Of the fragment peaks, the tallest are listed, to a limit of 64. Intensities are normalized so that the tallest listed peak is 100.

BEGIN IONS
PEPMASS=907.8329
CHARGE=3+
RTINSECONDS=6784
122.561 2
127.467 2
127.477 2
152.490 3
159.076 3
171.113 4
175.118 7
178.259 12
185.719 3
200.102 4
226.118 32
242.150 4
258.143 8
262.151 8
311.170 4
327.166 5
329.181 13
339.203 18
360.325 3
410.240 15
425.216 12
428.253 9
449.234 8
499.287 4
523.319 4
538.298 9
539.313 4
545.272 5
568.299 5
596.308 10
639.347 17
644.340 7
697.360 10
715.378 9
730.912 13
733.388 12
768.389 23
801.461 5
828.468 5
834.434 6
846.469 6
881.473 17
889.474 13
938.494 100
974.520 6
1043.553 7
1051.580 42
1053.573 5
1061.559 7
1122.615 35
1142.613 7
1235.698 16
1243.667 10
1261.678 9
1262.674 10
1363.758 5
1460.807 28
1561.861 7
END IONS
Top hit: TGVAVASFLQSVTPQLALGLETLYSR
Match probability: 99%
PTMs: none
Elemental formula: C123H201N31O38
Calculated monoisotopic mass: 2720.4749 Da
Share of listed intensity explained: 83%
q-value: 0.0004
Neutral mass: 2720.477 Da
Cleavage: one end was not made by the enzyme
Interpreted peaks: 159.076 is b2; 171.113 is internal VA; 175.118 is y1; 226.118 is internal PQ; 242.150 is internal LQ; 258.143 is b3; 262.151 is y2; 311.170 is b4-H2O; 327.166 is internal TPQ; 329.181 is b4; 339.203 is internal PQL; 410.240 is b5-H2O; 425.216 is y3; 428.253 is b5; 499.287 is b6; 538.298 is y4; 639.347 is y5; 715.378 is b8-H2O; 730.912 is y13(2+); 733.388 is b8; 768.389 is y6; 828.468 is b9-H2O; 846.469 is b9; 881.473 is y7; 938.494 is y8; 974.520 is b10; 1043.553 is b11-H2O; 1051.580 is y9; 1061.559 is b11; 1122.615 is y10; 1142.613 is b12-H2O; 1235.698 is y11; 1243.667 is b13-H2O; 1261.678 is b13; 1262.674 is b13+i; 1363.758 is y12; 1460.807 is y13; 1561.861 is y14

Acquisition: Sample conditions: organism: Saccharomyces cerevisiae. The peptides come from proteins digested with trypsin. Ions fragmented via HCD.